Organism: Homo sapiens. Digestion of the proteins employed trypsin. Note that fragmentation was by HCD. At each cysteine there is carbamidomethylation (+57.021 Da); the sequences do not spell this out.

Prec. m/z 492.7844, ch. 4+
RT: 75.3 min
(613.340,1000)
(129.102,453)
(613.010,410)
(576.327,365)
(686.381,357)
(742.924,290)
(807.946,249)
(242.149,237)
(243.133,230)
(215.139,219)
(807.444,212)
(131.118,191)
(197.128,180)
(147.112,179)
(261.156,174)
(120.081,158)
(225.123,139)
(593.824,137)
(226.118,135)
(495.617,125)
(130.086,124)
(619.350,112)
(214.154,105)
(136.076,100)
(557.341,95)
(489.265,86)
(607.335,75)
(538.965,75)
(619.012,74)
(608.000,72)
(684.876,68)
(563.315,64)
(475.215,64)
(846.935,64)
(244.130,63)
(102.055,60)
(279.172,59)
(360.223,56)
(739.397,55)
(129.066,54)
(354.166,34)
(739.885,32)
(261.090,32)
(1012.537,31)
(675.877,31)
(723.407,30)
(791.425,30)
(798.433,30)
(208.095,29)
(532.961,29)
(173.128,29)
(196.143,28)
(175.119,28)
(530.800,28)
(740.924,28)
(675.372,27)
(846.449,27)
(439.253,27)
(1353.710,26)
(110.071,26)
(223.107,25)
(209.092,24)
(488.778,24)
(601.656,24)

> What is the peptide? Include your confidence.
LQIEIGKLRAELDEVNK - very high

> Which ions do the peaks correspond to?
y1: 147.112
y2: 261.156
y3: 360.223
y4: 489.265
y10(2+): 593.824
y12(2+): 686.381
y13(2+): 742.924
y13(3+): 495.617
y14(2+): 807.444
y15(3+): 576.327
y16(3+): 619.012
b2: 242.149
b16(3+): 608.000
y1-18: 129.102
y1-17: 130.086
y2-17: 244.130
y14-18(2+): 798.433
b2-17: 225.123
a2: 214.154
Imm-E: 102.055
y16(3+) isotope: 619.350
y14(2+) isotope: 807.946